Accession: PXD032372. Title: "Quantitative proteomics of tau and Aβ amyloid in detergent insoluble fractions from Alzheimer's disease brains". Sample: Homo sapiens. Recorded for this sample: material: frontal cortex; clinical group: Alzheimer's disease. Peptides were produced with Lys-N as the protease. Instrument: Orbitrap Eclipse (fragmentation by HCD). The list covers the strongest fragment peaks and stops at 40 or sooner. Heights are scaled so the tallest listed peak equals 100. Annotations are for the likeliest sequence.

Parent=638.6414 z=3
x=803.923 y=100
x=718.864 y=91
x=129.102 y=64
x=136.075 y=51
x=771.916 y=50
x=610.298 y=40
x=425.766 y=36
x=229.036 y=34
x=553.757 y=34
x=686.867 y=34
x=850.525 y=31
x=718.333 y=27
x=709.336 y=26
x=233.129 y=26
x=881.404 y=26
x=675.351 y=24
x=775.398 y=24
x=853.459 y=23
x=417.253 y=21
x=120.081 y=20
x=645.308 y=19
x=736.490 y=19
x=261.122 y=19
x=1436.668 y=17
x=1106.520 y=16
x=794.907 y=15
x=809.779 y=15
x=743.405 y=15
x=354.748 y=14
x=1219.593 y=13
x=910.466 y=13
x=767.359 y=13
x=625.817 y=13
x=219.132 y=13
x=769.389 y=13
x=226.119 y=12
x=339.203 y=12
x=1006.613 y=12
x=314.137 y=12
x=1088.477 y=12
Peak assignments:
219.132	y2+ +LS
881.404	b7+
1106.520	b9+ +PQ
553.757	b9++
1219.593	b10+ +L
610.298	b10++
718.333	b12++ +SE
339.203	b3-H2O+
645.308	b11-NH3++
709.336	b12-H2O++
136.075	Imm-Y
Putative peptide: KLDHEEEPQLSEPYLS (fairly confident)
Modified residues: none; Calculated mass: 1912.9054 Da; Precursor error: -1.6 ppm; Intensity explained: 26%; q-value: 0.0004; Source protein: Ganglioside-induced differentiation-associated protein 1-like 1 (GDAP1L1, Q96MZ0); Location: 194-209; Taxon: Homo sapiens; Residues the ladder does not order: K1-E7, P8-Q9, S11-E12, P13-Y14, L15-S16